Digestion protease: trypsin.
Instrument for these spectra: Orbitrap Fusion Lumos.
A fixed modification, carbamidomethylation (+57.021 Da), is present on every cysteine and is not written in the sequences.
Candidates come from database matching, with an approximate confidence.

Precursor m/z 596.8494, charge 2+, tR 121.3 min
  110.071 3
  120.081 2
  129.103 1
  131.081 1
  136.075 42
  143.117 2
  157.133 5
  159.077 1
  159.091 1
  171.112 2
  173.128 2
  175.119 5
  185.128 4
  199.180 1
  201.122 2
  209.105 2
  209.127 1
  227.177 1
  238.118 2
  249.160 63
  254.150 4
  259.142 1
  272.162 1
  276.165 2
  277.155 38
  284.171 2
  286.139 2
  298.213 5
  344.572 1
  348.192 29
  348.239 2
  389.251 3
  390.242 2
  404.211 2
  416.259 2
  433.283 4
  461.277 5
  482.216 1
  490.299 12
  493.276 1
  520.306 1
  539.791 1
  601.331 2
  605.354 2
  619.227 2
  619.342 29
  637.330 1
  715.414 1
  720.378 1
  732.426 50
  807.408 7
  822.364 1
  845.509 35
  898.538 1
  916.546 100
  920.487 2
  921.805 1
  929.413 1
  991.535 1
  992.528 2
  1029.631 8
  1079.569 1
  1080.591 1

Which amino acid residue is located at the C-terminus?
Arginine, symbol R.

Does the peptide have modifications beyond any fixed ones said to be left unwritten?
No.

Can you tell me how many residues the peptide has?
Length: 10 residues.

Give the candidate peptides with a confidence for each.
1. YLALLETLTR (99%)

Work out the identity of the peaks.
- 175.119: y1
- 276.165: y2
- 389.251: y3
- 490.299: y4
- 619.342: y5
- 732.426: y6
- 845.509: y7
- 916.546: y8
- 1029.631: y9
- 277.155: b2
- 348.192: b3
- 461.277: b4
- 601.331: y5-18
- 898.538: y8-18
- 259.142: b2-18
- 249.160: a2
- 433.283: a4
- 157.133: int. LA-28
- 185.128: int. LA
- 199.180: int. LL-28
- 227.177: int. LL
- 298.213: int. LAL
- 136.075: immonium Y

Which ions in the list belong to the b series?
b2, b3 and b4.

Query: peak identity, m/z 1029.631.
m/z 1029.631 is y9: the last 9 residues (LALLETLTR), charge 1+.